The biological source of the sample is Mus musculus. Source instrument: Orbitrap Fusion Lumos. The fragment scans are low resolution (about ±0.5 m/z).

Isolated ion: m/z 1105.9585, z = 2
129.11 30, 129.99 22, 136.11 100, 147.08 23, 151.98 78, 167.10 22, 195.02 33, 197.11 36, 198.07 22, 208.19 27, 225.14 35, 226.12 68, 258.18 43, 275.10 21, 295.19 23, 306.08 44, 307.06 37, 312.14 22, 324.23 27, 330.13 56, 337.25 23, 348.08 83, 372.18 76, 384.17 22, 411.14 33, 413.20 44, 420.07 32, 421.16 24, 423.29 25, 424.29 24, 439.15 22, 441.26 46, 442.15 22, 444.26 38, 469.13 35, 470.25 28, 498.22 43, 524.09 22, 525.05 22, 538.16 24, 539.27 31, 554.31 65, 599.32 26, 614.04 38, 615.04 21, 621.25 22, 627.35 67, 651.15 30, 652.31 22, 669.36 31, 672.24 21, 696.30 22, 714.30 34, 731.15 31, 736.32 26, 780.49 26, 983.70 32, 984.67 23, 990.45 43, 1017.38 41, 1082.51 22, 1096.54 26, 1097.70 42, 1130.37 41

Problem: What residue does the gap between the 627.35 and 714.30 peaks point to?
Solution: The gap amounts to 86.95; the matching residue is serine (S) at residue mass 87.03.

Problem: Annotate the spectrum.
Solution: 147.08: y1, 275.10: y2, 372.18: y3, 539.27: y4, 498.22: b5, 627.35: b6, 714.30: b7, 1017.38: b10, 1130.37: b11, 780.49: b15 2+, 129.11: y1-H2O, 554.31: y5-H3PO4, 669.36: y6-H3PO4, 1096.54: y10-H3PO4, 423.29: b4-H2O, 696.30: b7-H2O, 599.32: a6, 441.26: b4 or y4-H3PO4

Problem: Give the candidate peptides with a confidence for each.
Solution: SESHGESSSELGEQDLS(+79.97)PQK (99%)

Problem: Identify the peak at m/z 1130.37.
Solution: The peak at m/z 1130.37 belongs to b11, i.e. the first 11 residues (SESHGESSSEL), charge 1+.

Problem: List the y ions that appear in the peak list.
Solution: y1, y2, y3 and y4.

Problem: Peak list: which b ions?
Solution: b5, b6, b7, b10, b11 and b15.

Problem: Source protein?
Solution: NAC-alpha domain-containing protein 1 (Nacad, Q5SWP3), residues 1313 to 1332.